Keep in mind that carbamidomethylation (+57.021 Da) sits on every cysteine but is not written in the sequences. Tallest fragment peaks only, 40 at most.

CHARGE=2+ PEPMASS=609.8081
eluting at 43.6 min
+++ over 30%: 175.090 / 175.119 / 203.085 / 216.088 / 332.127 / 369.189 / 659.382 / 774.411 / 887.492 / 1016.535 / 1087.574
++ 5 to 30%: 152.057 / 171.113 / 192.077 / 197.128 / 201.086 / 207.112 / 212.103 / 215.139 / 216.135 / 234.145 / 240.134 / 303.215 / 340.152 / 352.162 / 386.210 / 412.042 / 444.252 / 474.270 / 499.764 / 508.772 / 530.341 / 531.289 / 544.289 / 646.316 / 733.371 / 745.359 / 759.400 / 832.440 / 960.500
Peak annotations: 175.090 -> a2, 201.086 -> internal-AE, 203.085 -> b2, 303.215 -> y2, 332.127 -> b3, 444.252 -> y7(2+), 499.764 -> y8-H2O(2+), 508.772 -> y8(2+), 530.341 -> y4, 544.289 -> y9(2+), 659.382 -> y5, 774.411 -> y6, 887.492 -> y7, 1016.535 -> y8, 1087.574 -> y9
ID: MAELDEQVRK, 0.99
Modifications: none
Chemical formula: C50H87N15O18S
Calculated mass: 1217.6074 Da
Share of listed intensity explained: 60%
Backbone bonds with an ion: 7 of 9
Protein match: Isoleucine--tRNA ligase (ileS, Q5LNR7)
Precursor neutral mass: 1217.602 Da

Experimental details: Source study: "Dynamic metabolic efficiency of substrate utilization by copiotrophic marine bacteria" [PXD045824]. Species in the dataset: Alteromonas macleodii and Ruegeria pomeroyi DSS-3. Conditions of this sample: strain: DSS-3; material: cells; medium: glucose + acetate. The digesting enzyme was trypsin. These spectra were measured on Orbitrap Fusion.